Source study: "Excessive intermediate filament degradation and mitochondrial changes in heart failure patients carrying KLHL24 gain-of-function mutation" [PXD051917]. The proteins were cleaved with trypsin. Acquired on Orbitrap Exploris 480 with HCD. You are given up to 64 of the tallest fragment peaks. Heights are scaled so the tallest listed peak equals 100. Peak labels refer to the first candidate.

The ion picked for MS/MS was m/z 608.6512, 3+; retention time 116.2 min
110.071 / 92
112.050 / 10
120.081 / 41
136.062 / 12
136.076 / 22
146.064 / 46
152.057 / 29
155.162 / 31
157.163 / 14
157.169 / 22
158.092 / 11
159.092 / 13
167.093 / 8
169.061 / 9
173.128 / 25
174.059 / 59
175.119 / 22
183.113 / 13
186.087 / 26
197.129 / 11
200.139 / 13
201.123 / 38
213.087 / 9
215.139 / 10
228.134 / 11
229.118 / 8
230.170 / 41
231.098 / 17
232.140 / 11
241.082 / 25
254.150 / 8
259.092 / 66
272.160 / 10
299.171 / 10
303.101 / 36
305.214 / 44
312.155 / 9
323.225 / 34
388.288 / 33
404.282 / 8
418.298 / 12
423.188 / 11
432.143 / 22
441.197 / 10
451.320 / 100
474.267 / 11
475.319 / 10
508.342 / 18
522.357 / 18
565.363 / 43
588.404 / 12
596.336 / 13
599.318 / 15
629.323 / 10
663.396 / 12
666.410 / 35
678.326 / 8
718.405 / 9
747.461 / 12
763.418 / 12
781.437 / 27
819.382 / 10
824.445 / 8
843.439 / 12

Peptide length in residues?
It has 13 residues.

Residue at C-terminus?
Lysine, written K.

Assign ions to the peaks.
y1+ = 451.320 | y2+ = 565.363 | y3+ = 666.410 | y4+ = 781.437 | b1+ = 174.059 | b2+ = 303.101 | b3+ = 432.143 | a1+ = 146.064 | int SLA-H2O = 254.150 | int SLA = 272.160 | int LAN = 299.171 | cleaved tag = 305.214

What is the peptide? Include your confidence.
[Acetyl]-MEEISLANLDTNK[TMTpro]
P(correct): 0.99

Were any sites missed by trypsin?
There are none.

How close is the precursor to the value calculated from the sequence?
The calculated value is m/z 608.6508, and the resulting error is +0.6 ppm.

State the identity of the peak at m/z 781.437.
At m/z 781.437 the ion is y4+, which denotes the last 4 residues (DTNK), charge 1+.